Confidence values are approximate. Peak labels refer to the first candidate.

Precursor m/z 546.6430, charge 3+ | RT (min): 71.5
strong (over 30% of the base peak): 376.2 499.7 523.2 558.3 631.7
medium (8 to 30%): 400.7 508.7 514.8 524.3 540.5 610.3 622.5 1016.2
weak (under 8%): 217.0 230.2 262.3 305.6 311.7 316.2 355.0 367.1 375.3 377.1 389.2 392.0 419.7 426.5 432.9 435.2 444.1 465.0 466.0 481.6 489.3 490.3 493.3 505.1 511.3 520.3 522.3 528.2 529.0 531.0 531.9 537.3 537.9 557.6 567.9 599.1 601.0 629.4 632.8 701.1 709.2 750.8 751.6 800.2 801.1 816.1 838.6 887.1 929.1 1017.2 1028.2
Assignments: {"y1 +K[+229.1629]": 376.2, "y2 +F": 523.2, "y3++ +V": 311.7, "y5++ +SE": 419.7, "b5": 800.2, "b5++": 400.7, "b6++ +S": 444.1, "b7 +E": 1016.2, "b7++": 508.7, "b8++ +V": 558.3, "b9++ +F": 631.7, "y2-H2O": 505.1, "b6-H2O++": 435.2, "b7-H2O++": 499.7, "y3 or b9-H2O++": 622.5, "prec-H2O+++": 540.5, "y1 13C": 377.1, "y2 13C": 524.3, "b5 13C": 801.1, "b7 13C": 1017.2}
Top hit: [+229.1629]-EDLNVSEVFK[+229.1629] (99%)
Modified residues: a TMT 6/10/11-plex tag on the N-terminus and a TMT 6/10/11-plex tag on K10
Formula: C68[13C]8H122N14[15N]2O23
Calculated mass: 1636.9078 Da
Error: -0.4 ppm
Share of listed intensity explained: 79%
Backbone bonds with an ion: 5 of 9
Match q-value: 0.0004
Source protein: Ras-related protein Rab-23 (Rab23, P35288)
Protein positions: 154-163

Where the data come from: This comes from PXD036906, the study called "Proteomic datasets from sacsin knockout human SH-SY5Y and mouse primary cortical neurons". In terms of species, the sample is from Mus musculus. Peptides were produced with trypsin as the protease. Fragmented by CID. The fragment scans are low resolution (about ±0.5 m/z).